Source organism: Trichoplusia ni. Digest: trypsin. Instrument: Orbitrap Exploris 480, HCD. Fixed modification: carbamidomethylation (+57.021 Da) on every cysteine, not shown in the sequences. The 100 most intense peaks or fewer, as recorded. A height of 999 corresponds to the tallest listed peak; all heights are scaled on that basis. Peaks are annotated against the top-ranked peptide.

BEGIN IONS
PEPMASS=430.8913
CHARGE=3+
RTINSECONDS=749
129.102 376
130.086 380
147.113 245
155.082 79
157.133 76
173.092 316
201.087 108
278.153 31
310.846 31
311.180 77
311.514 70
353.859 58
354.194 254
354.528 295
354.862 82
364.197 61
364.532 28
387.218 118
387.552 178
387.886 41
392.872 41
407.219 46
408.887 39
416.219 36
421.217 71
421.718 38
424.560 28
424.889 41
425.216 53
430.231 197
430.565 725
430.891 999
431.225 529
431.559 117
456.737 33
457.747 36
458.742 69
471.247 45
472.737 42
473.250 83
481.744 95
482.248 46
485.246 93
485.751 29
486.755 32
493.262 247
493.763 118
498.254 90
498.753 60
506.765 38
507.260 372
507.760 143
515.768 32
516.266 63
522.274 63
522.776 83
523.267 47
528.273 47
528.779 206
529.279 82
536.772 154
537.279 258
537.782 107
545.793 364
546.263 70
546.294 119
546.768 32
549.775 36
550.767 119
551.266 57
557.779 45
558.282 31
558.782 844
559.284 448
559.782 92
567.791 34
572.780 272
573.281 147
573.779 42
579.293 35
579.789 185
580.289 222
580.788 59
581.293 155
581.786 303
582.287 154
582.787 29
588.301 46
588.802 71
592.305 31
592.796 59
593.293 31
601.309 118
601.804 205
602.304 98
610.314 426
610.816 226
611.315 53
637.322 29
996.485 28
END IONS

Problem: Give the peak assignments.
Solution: [(147.113, "y1 +K"), (278.153, "y2 +M"), (545.793, "y9^2+"), (364.197, "y9^3+"), (610.314, "y10^2+ +E"), (201.087, "b2 +AE"), (421.217, "b7^2+"), (456.737, "b8^2+ +A"), (507.260, "b9^2+ +T"), (572.780, "b10^2+ +M"), (129.102, "y1-18"), (130.086, "y1-17"), (473.250, "y8-17^2+"), (537.279, "y9-17^2+"), (601.309, "y10-18^2+"), (601.804, "y10-17^2+"), (996.485, "b9-17"), (498.254, "b9-18^2+"), (173.092, "a2"), (424.889, "precursor-18^3+"), (425.216, "precursor-17^3+"), (430.891, "precursor^3+"), (485.246, "EQAR internal"), (364.532, "y9^3+ isotope"), (421.718, "b7^2+ isotope"), (431.225, "precursor^3+ isotope"), (431.559, "precursor^3+ 2nd isotope"), (498.753, "b9-18^2+ isotope"), (507.760, "b9^2+ isotope"), (537.782, "y9-17^2+ isotope"), (546.294, "y9^2+ isotope"), (573.281, "b10^2+ isotope"), (573.779, "b10^2+ 2nd isotope"), (602.304, "y10-17^2+ isotope"), (610.816, "y10^2+ isotope"), (611.315, "y10^2+ 2nd isotope")]

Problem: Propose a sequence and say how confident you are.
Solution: AEQARERATMK - 99%